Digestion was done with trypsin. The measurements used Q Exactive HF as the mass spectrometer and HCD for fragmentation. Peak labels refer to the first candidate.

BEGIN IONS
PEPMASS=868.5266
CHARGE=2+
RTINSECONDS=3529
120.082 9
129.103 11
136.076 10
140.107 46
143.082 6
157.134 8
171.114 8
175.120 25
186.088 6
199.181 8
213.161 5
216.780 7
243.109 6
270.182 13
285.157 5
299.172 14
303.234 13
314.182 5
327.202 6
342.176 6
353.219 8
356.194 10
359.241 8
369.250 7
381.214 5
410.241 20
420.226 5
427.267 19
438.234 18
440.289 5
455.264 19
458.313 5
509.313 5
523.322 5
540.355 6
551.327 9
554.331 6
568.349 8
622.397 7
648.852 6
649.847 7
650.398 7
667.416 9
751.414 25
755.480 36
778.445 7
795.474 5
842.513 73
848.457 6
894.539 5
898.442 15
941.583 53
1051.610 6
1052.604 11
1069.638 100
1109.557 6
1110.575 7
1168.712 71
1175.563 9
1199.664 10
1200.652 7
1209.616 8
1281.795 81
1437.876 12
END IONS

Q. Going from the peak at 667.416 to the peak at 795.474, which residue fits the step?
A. The spacing of 128.058 matches glutamine (Q), whose residue mass is 128.059.

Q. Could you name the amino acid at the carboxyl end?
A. The residue is arginine (R).

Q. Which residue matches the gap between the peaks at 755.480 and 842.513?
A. A difference of 87.033 is observed; it matches serine (S), residue mass 87.032.

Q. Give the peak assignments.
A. 171.114 = b2 | 175.120 = y1 | 186.088 = int GQ | 213.161 = int VL | 243.109 = int GQG | 270.182 = int GVL | 285.157 = int QGV | 299.172 = b3 | 327.202 = int VQV | 342.176 = int GQGV | 356.194 = b4 | 359.241 = y2 | 369.250 = int GVLV | 427.267 = a5 | 438.234 = b5-NH3 | 440.289 = int VLVQ | 455.264 = b5 | 458.313 = y3 | 540.355 = a6 | 551.327 = b6-NH3 | 568.349 = b6 | 667.416 = b7 | 755.480 = y6 | 778.445 = b8-NH3 | 795.474 = b8 | 842.513 = y7 | 894.539 = b9 | 941.583 = y8 | 1052.604 = y9-NH3 | 1069.638 = y9 | 1168.712 = y10 | 1281.795 = y11 | 1437.876 = y13

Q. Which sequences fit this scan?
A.
1. LGQGVLVQVSPSLVK(prop)R (confidence 90%)

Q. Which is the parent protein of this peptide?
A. Exosome complex component RRP4 (EXOSC2, Q13868), residues 166 to 181.

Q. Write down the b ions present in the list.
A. b2, b3, b4, b5, b6, b7, b8 and b9.

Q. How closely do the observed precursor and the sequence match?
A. Referenced to the computed m/z of 868.5251, the error is +1.8 ppm.

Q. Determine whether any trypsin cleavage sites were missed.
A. It has none.